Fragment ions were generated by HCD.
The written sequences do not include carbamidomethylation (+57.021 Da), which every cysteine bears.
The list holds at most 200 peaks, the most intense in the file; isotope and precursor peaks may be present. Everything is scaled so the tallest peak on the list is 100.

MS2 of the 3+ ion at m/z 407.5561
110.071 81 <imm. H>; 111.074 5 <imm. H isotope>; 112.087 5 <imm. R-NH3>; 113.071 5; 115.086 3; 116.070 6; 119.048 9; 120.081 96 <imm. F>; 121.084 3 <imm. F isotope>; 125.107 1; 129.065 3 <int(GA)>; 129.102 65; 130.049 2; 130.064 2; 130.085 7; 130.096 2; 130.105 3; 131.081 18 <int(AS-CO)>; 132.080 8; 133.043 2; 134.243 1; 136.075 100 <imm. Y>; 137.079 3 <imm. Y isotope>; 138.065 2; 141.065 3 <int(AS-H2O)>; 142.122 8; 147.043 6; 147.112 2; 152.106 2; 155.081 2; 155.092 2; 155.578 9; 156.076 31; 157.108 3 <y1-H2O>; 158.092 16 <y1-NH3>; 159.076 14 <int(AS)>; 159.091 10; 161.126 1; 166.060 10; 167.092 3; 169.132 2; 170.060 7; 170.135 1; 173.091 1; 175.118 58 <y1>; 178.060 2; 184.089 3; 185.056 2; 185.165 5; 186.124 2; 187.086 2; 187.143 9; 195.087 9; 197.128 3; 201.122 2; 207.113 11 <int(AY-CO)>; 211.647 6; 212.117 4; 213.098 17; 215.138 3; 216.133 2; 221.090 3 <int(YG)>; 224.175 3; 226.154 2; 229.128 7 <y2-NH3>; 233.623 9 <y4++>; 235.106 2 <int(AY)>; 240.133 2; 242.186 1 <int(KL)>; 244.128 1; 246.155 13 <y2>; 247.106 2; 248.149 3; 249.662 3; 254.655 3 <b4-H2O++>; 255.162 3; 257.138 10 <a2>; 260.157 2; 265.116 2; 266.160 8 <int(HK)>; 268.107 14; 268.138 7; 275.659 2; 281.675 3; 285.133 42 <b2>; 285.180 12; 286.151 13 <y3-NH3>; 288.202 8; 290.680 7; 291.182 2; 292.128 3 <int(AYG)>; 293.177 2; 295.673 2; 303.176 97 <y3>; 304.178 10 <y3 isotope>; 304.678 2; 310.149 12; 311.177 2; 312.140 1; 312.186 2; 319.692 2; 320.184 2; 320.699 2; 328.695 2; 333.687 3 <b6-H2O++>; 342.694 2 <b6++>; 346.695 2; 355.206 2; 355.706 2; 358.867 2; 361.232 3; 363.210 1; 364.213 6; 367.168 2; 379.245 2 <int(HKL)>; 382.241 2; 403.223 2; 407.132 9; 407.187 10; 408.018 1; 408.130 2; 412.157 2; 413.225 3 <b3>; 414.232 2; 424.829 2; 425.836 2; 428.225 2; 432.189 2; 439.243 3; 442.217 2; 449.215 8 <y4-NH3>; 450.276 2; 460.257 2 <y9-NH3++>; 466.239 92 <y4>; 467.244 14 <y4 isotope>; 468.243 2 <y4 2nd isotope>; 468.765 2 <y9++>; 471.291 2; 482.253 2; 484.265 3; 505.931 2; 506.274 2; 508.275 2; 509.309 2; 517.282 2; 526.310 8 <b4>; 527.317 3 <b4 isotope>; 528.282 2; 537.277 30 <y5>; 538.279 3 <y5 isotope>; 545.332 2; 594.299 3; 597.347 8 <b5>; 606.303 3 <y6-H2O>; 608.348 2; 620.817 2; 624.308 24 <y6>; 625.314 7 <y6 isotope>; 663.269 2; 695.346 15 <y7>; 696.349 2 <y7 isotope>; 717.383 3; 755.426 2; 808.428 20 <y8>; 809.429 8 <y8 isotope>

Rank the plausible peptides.
#1 FHKLASAYGAR - secure

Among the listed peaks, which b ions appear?
b2, b3, b4, b5 and b6.

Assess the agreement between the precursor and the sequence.
From the calculated m/z, 407.5560, an error of +0.2 ppm follows.